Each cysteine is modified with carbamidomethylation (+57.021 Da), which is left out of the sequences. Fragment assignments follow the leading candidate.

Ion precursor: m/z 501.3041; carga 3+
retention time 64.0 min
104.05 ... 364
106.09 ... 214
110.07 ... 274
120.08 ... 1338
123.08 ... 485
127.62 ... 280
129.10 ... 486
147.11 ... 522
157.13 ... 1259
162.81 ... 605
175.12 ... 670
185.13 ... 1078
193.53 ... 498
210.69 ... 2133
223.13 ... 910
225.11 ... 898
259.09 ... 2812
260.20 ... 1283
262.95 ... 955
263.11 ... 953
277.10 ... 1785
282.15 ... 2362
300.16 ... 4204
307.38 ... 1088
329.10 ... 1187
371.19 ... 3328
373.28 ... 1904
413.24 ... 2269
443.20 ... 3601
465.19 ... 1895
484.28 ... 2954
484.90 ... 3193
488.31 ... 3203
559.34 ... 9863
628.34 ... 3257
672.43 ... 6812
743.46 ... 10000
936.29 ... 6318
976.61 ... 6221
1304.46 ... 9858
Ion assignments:
y_7 743.46
y_5 559.34
y_6 672.43
int(IAD) 300.16
int(AIAD) 371.19
b_7-H2O 628.34
y_4 488.31
int(IADL) 413.24
y_3 373.28
immonium F 120.08
y_2 260.20
a_2 157.13
b_2 185.13
y_1 147.11
y_1-H2O 129.10
Peptide: LASFVGALAIADLIK (99%)
PTMs: none; Calculated monoisotopic mass: 1500.8916 Da; Mass error: -0.7 ppm; Backbone bonds with an ion: 8 of 14; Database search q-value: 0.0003; Measured neutral mass: 1500.890 Da; Order not shown by the fragments: L1-A2, S3-L8

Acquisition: The sample was taken from Polytomella sp. SAG 198.80. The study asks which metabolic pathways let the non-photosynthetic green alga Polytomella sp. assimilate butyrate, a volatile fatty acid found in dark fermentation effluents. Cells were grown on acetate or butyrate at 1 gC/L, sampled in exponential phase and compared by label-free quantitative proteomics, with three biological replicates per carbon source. Sample details: strain: SAG 198.80; material: cells; medium: HBP medium with butyrate (1 gC/L); time: exponential growth phase. The digest was prepared with trypsin. Instrument | Q Exactive HF.